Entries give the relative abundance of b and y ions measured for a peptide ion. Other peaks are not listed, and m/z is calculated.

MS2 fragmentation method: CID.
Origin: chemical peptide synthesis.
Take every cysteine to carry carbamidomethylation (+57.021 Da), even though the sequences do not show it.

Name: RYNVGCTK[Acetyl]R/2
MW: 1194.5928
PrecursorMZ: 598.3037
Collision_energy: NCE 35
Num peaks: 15
175.12 3 y(1)
303.66 2 y(4) 2+
320.17 1 b(2)
345.22 2 y(2)
434.21 3 b(3)
446.27 2 y(3)
533.28 5 b(4)
590.30 100 b(5)
663.32 6 y(5)
750.34 5 b(6)
762.39 4 y(6)
851.38 8 b(7)
876.44 7 y(7)
1021.49 11 b(8)
1039.50 13 y(8)

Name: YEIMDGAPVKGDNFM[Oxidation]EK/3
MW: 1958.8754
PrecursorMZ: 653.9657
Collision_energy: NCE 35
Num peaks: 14
293.11 26 b(2)
406.20 8 b(3)
492.73 2 y(8) 2+
537.24 2 b(4)
590.79 9 y(10) 2+
626.31 4 y(11) 2+
684.30 1 y(5)
712.33 23 y(13) 2+
777.85 48 y(14) 2+
780.32 2 b(7)
834.39 100 y(15) 2+
856.35 5 y(7)
898.91 5 y(16) 2+
984.45 1 y(8)

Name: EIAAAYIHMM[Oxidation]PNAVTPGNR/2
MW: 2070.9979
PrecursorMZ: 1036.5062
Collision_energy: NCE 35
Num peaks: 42
443.24 41 y(4)
456.25 5 b(5)
500.75 5 b(9) 2+
544.28 32 y(5)
574.27 5 b(10) 2+
602.28 5 y(11) 2+
619.31 20 b(6)
643.35 9 y(6)
670.81 15 y(12) 2+
679.82 3 b(12) 2+
714.39 11 y(7)
715.33 3 b(13) 2+
727.36 13 y(13) 2+
732.39 13 b(7)
764.87 3 b(14) 2+
808.89 16 y(14) 2+
815.39 3 b(15) 2+
828.43 8 y(8)
844.41 13 y(15) 2+
863.92 5 b(16) 2+
869.45 36 b(8)
879.92 9 y(16) 2+
892.43 3 b(17) 2+
915.44 23 y(17) 2+
925.48 100 y(9)
949.45 7 b(18) 2+
971.98 65 y(18) 2+
1000.49 52 b(9)
1072.52 48 y(10)
1147.53 44 b(10)
1203.56 52 y(11)
1244.58 9 b(11)
1340.62 93 y(12)
1358.62 7 b(12)
1429.66 8 b(13)
1453.70 23 y(13)
1528.73 32 b(14)
1616.77 9 y(14)
1629.78 28 b(15)
1687.80 3 y(15)
1783.85 3 b(17)
1897.89 4 b(18)

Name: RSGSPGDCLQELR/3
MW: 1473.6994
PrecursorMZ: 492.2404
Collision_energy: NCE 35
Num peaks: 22
175.12 13 y(1)
271.64 2 b(6) 2+
273.16 12 y(4) 2+
288.20 22 y(2)
329.70 21 y(5) 2+
388.19 19 b(4)
409.17 48 b(8) 2+
417.25 50 y(3)
465.71 78 b(9) 2+
467.23 9 y(7) 2+
529.74 32 b(10) 2+
542.27 6 b(6)
544.26 10 y(9) 2+
545.30 100 y(4)
594.26 24 b(11) 2+
650.80 38 b(12) 2+
657.30 13 b(7)
658.39 32 y(5)
659.81 10 y(12) 2+
817.33 12 b(8)
818.42 11 y(6)
930.41 8 b(9)

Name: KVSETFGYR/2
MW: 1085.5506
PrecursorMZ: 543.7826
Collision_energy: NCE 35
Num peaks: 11
175.12 2 y(1)
228.17 6 b(2)
338.18 1 y(2)
395.20 6 y(3)
444.25 3 b(4)
643.32 20 y(5)
692.36 2 b(6)
772.36 9 y(6)
859.39 100 y(7)
912.45 2 b(8)
958.46 48 y(8)

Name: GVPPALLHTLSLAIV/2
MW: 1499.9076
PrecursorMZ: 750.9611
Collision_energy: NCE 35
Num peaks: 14
231.17 2 y(2)
302.21 2 y(3)
543.82 1 b(11) 2+
600.36 9 b(12) 2+
635.88 55 b(13) 2+
648.41 2 b(7)
672.92 100 y(13) 2+
692.42 38 b(14) 2+
853.51 1 y(8)
999.60 5 b(10)
1086.63 3 b(11)
1199.71 14 b(12)
1247.77 2 y(12)
1270.75 11 b(13)

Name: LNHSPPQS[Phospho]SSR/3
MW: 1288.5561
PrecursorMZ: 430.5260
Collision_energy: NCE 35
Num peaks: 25
175.12 3 y(1)
228.13 3 b(2)
258.59 9 y(4) 2+
262.15 34 y(2)
275.14 23 b(5) 2+
322.62 16 y(5) 2+
323.67 33 b(6) 2+
349.18 1 y(3)
365.19 18 b(3)
371.15 29 y(6) 2+
387.70 93 b(7) 2+
419.68 100 y(7) 2+
452.23 15 b(4)
463.19 6 y(8) 2+
514.71 2 b(9) 2+
516.18 79 y(4)
531.72 18 y(9) 2+
549.28 12 b(5)
558.23 3 b(10) 2+
588.74 9 y(10) 2+
644.24 5 y(5)
646.33 2 b(6)
741.29 11 y(6)
774.39 4 b(7)
838.35 2 y(7)

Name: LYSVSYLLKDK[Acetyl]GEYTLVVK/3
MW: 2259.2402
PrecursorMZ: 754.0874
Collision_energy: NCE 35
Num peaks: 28
277.15 5 b(2)
364.19 2 b(3)
539.81 1 y(9) 2+
559.38 3 y(5)
597.32 2 y(10) 2+
661.37 21 y(11) 2+
676.88 6 b(11) 2+
705.39 2 b(12) 2+
713.35 2 b(6)
717.91 13 y(12) 2+
722.44 6 y(6)
769.91 2 b(13) 2+
774.46 10 y(13) 2+
826.43 2 b(7)
851.49 4 y(7)
855.99 15 y(14) 2+
899.50 39 y(15) 2+
901.96 1 b(15) 2+
908.51 11 y(8)
939.52 2 b(8)
949.04 13 y(16) 2+
958.51 2 b(16) 2+
992.55 100 y(17) 2+
1008.04 3 b(17) 2+
1057.57 3 b(18) 2+
1074.09 5 y(18) 2+
1078.61 1 y(9)
1193.64 2 y(10)

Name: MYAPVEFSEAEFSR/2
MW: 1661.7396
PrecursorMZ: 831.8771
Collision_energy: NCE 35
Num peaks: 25
262.15 1 y(2)
295.11 10 b(2)
366.15 28 b(3)
409.22 8 y(3)
463.20 1 b(4)
538.26 8 y(4)
562.27 4 b(5)
609.30 9 y(5)
649.31 100 y(11) 2+
684.83 56 y(12) 2+
691.31 10 b(6)
738.34 8 y(6)
766.36 4 y(13) 2+
825.37 14 y(7)
925.41 3 b(8)
972.44 26 y(8)
1054.45 3 b(9)
1101.48 20 y(9)
1125.49 4 b(10)
1200.55 4 y(10)
1254.53 6 b(11)
1297.61 100 y(11)
1368.64 18 y(12)
1401.60 3 b(12)
1488.64 1 b(13)

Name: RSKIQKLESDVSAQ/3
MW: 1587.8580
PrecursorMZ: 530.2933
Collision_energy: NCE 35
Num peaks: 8
218.11 3 y(2)
305.15 1 y(3)
492.30 2 b(8) 2+
519.24 3 y(5)
593.33 4 b(10) 2+
642.87 13 b(11) 2+
686.38 17 b(12) 2+
721.90 100 b(13) 2+

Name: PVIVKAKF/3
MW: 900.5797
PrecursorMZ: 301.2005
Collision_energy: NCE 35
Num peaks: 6
197.13 50 b(2)
310.21 50 b(3)
353.24 100 y(6) 2+
365.22 50 y(3)
368.76 50 b(7) 2+
402.77 100 y(7) 2+

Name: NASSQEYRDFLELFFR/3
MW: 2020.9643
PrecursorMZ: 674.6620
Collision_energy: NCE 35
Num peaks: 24
322.19 6 y(2)
412.74 2 y(6) 2+
469.26 22 y(3)
526.23 3 b(9) 2+
582.34 20 y(4)
599.76 8 b(10) 2+
617.25 2 b(6)
621.84 3 y(9) 2+
656.30 25 b(11) 2+
703.37 12 y(10) 2+
711.38 27 y(5)
720.82 29 b(12) 2+
767.89 6 y(11) 2+
777.37 21 b(13) 2+
824.47 13 y(6)
831.92 9 y(12) 2+
850.90 12 b(14) 2+
875.43 39 y(13) 2+
918.95 100 y(14) 2+
924.43 3 b(15) 2+
954.47 4 y(15) 2+
971.53 1 y(7)
1051.44 2 b(9)
1198.51 2 b(10)

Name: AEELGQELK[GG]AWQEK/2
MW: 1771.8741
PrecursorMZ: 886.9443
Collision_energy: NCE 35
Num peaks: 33
276.16 5 y(2)
330.13 9 b(3)
404.21 16 y(3)
443.21 7 b(4)
500.24 5 b(5)
556.78 3 b(9) 2+
573.30 3 y(8) 2+
590.29 55 y(4)
592.30 3 b(10) 2+
628.29 14 b(6)
637.33 1 y(9) 2+
661.33 100 y(5)
665.84 14 y(10) 2+
685.34 2 b(11) 2+
722.38 22 y(11) 2+
749.37 1 b(12) 2+
757.34 20 b(7)
786.90 14 y(12) 2+
813.89 3 b(13) 2+
851.43 2 y(13) 2+
870.42 24 b(8)
903.47 60 y(6)
1016.55 45 y(7)
1112.56 42 b(9)
1145.59 38 y(8)
1183.60 24 b(10)
1273.65 13 y(9)
1330.68 43 y(10)
1369.67 25 b(11)
1443.76 4 y(11)
1497.73 10 b(12)
1572.80 1 y(12)
1626.78 5 b(13)